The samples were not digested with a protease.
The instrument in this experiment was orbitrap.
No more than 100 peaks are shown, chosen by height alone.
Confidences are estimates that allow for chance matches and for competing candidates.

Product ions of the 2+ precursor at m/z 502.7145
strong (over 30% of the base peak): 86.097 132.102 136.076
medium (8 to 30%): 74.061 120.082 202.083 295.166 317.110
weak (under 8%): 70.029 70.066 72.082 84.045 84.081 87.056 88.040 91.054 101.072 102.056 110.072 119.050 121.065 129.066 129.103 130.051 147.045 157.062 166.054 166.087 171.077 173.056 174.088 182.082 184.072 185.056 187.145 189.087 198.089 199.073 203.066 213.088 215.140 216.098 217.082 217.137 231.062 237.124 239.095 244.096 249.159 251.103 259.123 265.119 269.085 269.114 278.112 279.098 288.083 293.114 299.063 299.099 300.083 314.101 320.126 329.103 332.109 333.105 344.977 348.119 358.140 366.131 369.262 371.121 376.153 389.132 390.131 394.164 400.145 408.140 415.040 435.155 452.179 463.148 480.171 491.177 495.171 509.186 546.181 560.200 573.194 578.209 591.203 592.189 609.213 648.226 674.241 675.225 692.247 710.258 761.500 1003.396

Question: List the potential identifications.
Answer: NSDYETYL
Match confidence: very strong

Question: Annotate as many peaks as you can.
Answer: 132.102 = y1 +L | 295.166 = y2 +Y | 202.083 = b2 +NS | 317.110 = b3 +D | 480.171 = b4 +Y | 609.213 = b5 +E | 710.258 = b6 +T | 184.072 = b2-18 | 185.056 = b2-17 | 299.099 = b3-18 | 300.083 = b3-17 | 463.148 = b4-17 | 591.203 = b5-18 | 592.189 = b5-17 | 87.056 = a1 | 174.088 = a2 | 452.179 = a4 | 203.066 = internal-SD | 237.124 = internal-TY-28 | 251.103 = internal-DY-28 | 265.119 = internal-TY | 279.098 = internal-DY | 293.114 = internal-YE | 348.119 = internal-SDY-18 | 366.131 = internal-SDY | 376.153 = internal-YET-18 | 390.131 = internal-DYE-18 | 394.164 = internal-YET | 408.140 = internal-DYE | 495.171 = internal-SDYE | 509.186 = internal-DYET | 74.061 = immonium T | 84.045 = immonium E-18 | 86.097 = immonium L/I | 88.040 = immonium D | 102.056 = immonium E | 136.076 = immonium Y

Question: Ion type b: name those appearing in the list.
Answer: b2, b3, b4, b5 and b6.

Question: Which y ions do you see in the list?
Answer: y1 and y2.

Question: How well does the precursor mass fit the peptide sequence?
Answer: Against the calculated m/z of 502.7140, the error is +1.0 ppm.

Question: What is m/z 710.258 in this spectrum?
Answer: The m/z 710.258 peak is b6, meaning the first 6 residues (NSDYET), charge 1+.